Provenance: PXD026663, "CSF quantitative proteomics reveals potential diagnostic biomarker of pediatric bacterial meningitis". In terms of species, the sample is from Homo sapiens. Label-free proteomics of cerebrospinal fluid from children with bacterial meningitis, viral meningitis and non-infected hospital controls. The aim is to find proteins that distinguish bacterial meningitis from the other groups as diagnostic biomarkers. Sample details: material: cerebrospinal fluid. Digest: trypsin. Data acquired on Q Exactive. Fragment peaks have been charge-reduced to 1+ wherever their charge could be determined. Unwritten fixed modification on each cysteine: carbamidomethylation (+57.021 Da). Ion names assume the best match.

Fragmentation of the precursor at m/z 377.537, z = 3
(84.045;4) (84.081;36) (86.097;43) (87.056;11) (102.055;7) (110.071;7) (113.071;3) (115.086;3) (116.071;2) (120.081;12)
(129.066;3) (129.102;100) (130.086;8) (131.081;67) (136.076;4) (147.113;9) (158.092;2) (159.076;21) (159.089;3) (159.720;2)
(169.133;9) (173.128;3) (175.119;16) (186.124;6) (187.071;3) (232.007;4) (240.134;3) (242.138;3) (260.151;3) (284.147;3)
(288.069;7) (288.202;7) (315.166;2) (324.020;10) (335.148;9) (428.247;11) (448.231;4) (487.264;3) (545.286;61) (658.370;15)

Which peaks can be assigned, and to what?
* 175.119 = y1
* 288.202 = y2
* 448.231 = y3
* 545.286 = y4
* 658.370 = y5
* 159.076 = b2
* 158.092 = y1-NH3
* 131.081 = a2
* 129.066 = int. AG
* 187.071 = int. GE
* 315.166 = int. GEK
* 428.247 = int. GEKL
* 84.045 = Imm-E-H2O
* 84.081 = Imm-K-NH3
* 86.097 = Imm-L/I
* 102.055 = Imm-E

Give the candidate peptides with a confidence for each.
SAGEKLPCLR - firm

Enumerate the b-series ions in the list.
b2.

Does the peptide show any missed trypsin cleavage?
Missed sites: 1, after K5.